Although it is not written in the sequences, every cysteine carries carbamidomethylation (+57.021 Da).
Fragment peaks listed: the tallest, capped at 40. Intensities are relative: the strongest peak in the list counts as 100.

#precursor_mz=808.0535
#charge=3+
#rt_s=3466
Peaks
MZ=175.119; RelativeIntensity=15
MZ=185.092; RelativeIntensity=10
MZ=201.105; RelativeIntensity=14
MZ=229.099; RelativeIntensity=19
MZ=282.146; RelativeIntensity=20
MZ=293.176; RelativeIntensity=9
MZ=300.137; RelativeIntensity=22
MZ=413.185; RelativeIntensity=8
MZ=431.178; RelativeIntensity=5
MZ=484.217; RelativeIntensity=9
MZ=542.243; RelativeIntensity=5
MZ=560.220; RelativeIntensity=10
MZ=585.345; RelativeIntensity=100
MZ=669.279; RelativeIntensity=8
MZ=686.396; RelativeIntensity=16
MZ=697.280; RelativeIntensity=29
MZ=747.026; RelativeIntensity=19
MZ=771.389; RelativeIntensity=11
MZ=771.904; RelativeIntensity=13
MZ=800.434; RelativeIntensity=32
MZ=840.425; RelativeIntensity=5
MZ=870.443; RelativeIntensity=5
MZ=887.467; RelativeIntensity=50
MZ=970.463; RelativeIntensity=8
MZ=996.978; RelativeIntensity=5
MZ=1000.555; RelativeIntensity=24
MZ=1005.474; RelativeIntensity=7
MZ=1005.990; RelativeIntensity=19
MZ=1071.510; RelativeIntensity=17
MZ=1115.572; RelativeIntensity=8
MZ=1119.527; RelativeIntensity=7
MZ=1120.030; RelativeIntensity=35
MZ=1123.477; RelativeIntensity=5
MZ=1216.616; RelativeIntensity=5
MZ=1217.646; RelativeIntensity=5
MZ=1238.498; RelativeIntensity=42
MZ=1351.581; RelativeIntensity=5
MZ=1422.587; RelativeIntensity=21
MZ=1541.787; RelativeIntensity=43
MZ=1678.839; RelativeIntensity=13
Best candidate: [Acetyl]-AAPMAMEHPDLTDLSNTPGQKR 99%
Calculated monoisotopic mass: 2421.1417 Da
Error: -1.2 ppm
Bond coverage: 14 of 21
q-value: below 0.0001
Protein's organism: Sordaria macrospora
Stretches of unproven order: A1-A2, M6-E7, P9-L11, P18-K21
Explained peaks: 175.119 -> y1, 585.345 -> y5, 293.176 -> y5^2, 686.396 -> y6, 800.434 -> y7, 887.467 -> y8, 1000.555 -> y9, 1115.572 -> y10, 1216.616 -> y11, 1541.787 -> y14, 771.389 -> y14^2, 1678.839 -> y15, 1005.474 -> y18^2, 1119.527 -> y20^2, 185.092 -> b2, 282.146 -> b3, 413.185 -> b4, 484.217 -> b5, 1422.587 -> b13, 870.443 -> y8-NH3, 996.978 -> y18-NH3^2, 201.105 -> internal PM-CO, 229.099 -> internal PM, 300.137 -> internal APM, 431.178 -> internal PMAM, 542.243 -> internal PDLTD, 560.220 -> internal PMAME, 697.280 -> internal PMAMEH

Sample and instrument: The material is from Sordaria macrospora. The sample: strain: R19027 (wild type); genotype: wild type; genome: PRJNA391581; material: mycelium; time: 7 days; medium: BMM liquid medium; method: trypsin digestion, pH 8. For digestion, trypsin was used.